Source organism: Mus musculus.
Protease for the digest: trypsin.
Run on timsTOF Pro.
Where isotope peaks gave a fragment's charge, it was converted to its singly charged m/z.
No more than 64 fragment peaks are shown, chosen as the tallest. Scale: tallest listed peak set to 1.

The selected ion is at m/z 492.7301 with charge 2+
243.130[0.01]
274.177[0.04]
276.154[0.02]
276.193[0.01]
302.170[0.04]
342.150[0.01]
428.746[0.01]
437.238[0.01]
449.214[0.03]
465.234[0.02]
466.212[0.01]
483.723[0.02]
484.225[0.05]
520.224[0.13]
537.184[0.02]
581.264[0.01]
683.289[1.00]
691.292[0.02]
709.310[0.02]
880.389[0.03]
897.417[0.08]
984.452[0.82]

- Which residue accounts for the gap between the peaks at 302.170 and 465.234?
  Difference 163.064, in line with tyrosine (Y) (residue mass 163.063).

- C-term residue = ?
  It is lysine (K).

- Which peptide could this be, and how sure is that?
  1. SK(+86.04)YDEEK | 90%

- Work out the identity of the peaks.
  274.177: a2, 276.154: y2, 302.170: b2, 342.150: y5++, 437.238: a3, 449.214: y6++, 465.234: b3, 483.723: precursor-H2O++, 520.224: y4, 537.184: internal-YDEE, 683.289: y5, 691.292: b5-H2O, 709.310: b5, 880.389: y6-NH3, 897.417: y6, 984.452: precursor